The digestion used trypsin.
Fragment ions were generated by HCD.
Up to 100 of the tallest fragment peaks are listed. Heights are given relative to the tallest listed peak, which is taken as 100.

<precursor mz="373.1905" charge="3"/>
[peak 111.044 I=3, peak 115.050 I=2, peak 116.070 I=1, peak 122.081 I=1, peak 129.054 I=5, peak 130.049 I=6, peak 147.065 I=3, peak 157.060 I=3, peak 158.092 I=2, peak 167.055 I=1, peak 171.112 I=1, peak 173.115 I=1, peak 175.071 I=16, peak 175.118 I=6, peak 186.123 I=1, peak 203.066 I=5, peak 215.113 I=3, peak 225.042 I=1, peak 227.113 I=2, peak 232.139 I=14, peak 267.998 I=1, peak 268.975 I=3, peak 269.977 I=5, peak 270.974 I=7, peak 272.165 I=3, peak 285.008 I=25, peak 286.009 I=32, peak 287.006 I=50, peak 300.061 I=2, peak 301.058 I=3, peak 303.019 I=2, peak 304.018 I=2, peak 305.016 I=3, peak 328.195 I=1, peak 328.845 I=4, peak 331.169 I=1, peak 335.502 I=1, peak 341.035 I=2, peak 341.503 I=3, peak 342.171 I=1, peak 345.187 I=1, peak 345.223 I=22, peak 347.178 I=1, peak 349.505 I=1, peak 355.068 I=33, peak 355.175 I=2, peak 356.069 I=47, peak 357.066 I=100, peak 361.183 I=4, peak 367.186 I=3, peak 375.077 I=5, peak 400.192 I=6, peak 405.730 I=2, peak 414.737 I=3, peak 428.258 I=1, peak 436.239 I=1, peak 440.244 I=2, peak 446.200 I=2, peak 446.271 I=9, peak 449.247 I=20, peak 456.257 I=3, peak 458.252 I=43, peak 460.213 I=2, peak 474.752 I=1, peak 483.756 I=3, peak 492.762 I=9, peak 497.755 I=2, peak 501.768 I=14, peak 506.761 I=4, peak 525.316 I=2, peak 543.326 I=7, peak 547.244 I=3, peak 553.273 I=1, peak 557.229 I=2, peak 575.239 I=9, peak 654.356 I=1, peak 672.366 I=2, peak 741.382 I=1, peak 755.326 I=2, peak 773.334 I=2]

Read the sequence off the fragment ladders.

Converting the precursor at m/z 373.1905 (3+) to neutral mass gives 1116.550 Da.

y series, C-terminal end first, starting from the mass of water plus a proton (19.018):
y1 175.118: +156.100 = R
y2 232.139: +57.021 = G
y3 345.223: +113.084 = L/I
y4 446.271: +101.048 = T
y5 543.326: +97.055 = P
y6 672.366: +129.040 = E
Taking the last y ion from MH+ leaves 445.19 = residues left unassigned

b series, reading in from the N-terminus, initial value a proton (1.007):
b2 203.066: +202.059 = a gap, perhaps A + M, or D + S
b4 446.200: +243.134 = a gap, perhaps D + K, or R + S
b5 575.239: +129.039 = E
b7 773.334: +198.095 = a gap, perhaps P + T
Taking water and the last b ion from MH+ leaves 326.21 = residues left unassigned

Combined: {202.059}{243.134}EPTLGR. These steps give only the mass of each gap. Leu and Ile weigh the same, so both are written L.

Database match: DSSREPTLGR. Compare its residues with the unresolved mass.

DS accounts for the 202.059 gap (calc. 202.059).
SR accounts for the 243.134 gap (calc. 243.133).
Its calculated mass is 1116.552 Da, and the precursor gives 1116.550.

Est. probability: 99%
Annotated peaks:
458.252  y8(2+)
345.223  y3
449.247  y8-H2O(2+)
175.071  a2
501.768  y9(2+)
232.139  y2
446.271  y4
575.239  b5
492.762  y9-H2O(2+)
543.326  y5
175.118  y1
203.066  b2
547.244  a5
215.113  y2-NH3
414.737  y7(2+)
272.165  y5(2+)
367.186  precursor-H2O(3+)
446.200  b4
525.316  y5-H2O
158.092  y1-NH3
557.229  b5-H2O
773.334  b7
405.730  y7-H2O(2+)
460.213  SSRE internal
672.366  y6
755.326  b7-H2O
428.258  y4-H2O
654.356  y6-H2O
328.195  y3-NH3
331.169  SSR internal
173.115  y3(2+)